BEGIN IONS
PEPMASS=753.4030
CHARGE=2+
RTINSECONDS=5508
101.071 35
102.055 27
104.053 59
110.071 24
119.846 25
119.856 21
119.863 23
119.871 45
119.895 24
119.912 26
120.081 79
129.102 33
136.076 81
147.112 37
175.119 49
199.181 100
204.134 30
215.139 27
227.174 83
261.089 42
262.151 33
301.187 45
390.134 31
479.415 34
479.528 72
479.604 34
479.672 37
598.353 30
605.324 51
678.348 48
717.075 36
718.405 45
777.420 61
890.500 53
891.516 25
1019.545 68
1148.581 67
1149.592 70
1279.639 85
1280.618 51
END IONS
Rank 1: LLMEELVNFIER - 99%
PTMs: none; Calculated monoisotopic mass: 1504.7960 Da; Error: -3.0 ppm; Explained intensity: 48%
Annotated peaks: y1 (175.119); y5 (678.348); y6 (777.420); y7 (890.500); y8 (1019.545); y9 (1148.581); y10 (1279.639); b2 (227.174); a2 (199.181); internal ME (261.089); imm E (102.055); imm M (104.053); imm F (120.081); y9+i (1149.592)

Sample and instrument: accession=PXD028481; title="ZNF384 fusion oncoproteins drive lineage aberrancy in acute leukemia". Organism of origin: Homo sapiens. Enzymatic digestion was performed using trypsin. These are HCD spectra acquired on Q Exactive.